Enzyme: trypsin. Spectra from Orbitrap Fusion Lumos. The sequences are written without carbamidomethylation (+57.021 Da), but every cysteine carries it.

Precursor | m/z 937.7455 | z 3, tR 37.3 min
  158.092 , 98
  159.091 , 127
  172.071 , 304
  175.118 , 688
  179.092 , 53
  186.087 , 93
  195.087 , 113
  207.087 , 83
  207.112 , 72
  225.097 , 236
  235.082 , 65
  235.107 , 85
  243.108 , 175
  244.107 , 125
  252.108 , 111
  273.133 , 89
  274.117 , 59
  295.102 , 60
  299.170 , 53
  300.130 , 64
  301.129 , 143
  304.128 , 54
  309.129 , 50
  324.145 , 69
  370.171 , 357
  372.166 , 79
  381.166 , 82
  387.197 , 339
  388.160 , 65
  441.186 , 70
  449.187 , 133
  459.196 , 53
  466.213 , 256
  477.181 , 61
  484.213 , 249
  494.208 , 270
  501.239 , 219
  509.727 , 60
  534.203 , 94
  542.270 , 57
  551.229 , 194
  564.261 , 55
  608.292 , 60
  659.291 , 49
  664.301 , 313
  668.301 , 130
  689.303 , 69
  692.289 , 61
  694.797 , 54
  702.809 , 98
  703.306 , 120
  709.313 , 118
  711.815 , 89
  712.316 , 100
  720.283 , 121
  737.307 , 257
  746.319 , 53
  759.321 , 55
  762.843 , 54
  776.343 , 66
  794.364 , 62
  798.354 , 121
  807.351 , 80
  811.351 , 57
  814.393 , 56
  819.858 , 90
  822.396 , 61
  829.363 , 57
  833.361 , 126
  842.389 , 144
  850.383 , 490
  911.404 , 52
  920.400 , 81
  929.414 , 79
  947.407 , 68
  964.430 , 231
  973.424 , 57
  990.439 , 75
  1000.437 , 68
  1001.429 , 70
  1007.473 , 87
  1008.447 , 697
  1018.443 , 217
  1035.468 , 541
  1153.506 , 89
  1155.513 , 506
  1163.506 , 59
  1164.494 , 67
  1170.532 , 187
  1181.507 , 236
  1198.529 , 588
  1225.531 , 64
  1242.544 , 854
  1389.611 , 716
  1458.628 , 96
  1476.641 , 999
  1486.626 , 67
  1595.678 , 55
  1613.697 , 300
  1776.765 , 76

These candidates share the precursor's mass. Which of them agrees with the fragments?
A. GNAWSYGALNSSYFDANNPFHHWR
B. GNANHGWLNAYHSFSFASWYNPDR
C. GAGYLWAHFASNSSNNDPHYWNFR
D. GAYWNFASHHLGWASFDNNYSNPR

GNANHGWLNAYHSFSFASWYNPDR, choice B. Ion types: b and y; matched: 4 for A, 23 for B, 2 for C and 1 for D.

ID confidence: 0.99
Peaks accounted for:
* 175.118 = y1
* 387.197 = y3
* 501.239 = y4
* 664.301 = y5
* 1008.447 = y8
* 1155.513 = y9
* 1242.544 = y10
* 1389.611 = y11
* 1476.641 = y12
* 1613.697 = y13
* 807.351 = y13++
* 1776.765 = y14
* 172.071 = b2
* 243.108 = b3
* 494.208 = b5
* 551.229 = b6
* 737.307 = b7
* 850.383 = b8
* 964.430 = b9
* 1035.468 = b10
* 1198.529 = b11
* 668.301 = b12++
* 711.815 = b13++
* 158.092 = y1-NH3
* 370.171 = y3-NH3
* 484.213 = y4-NH3
* 324.145 = y5-NH3++
* 990.439 = y8-H2O
* 1225.531 = y10-NH3
* 1458.628 = y12-H2O
* 1595.678 = y13-H2O
* 798.354 = y13-H2O++
* 225.097 = b3-H2O
* 477.181 = b5-NH3
* 534.203 = b6-NH3
* 720.283 = b7-NH3
* 833.361 = b8-NH3
* 947.407 = b9-NH3
* 1018.443 = b10-NH3
* 509.727 = b10-NH3++
* 1181.507 = b11-NH3
* 659.291 = b12-H2O++
* 702.809 = b13-H2O++
* 703.306 = b13-NH3++
* 776.343 = b14-H2O++
* 819.858 = b15-H2O++
* 466.213 = a5
* 709.313 = a7
* 822.396 = a8
* 1007.473 = a10
* 1170.532 = a11
* 186.087 = internal NA
* 195.087 = internal HG
* 207.112 = internal AY-CO
* 235.107 = internal AY
* 244.107 = internal GW
* 252.108 = internal NH
* 273.133 = internal YH-CO
* 274.117 = internal SW
* 299.170 = internal LNA
* 300.130 = internal NAN
* 301.129 = internal YH
* 309.129 = internal NHG
* 372.166 = internal AYH
* 381.166 = internal HGW
* 388.160 = internal YHS
* 459.196 = internal AYHS
* 159.091 = imm W
* 712.316 = b13++ isotope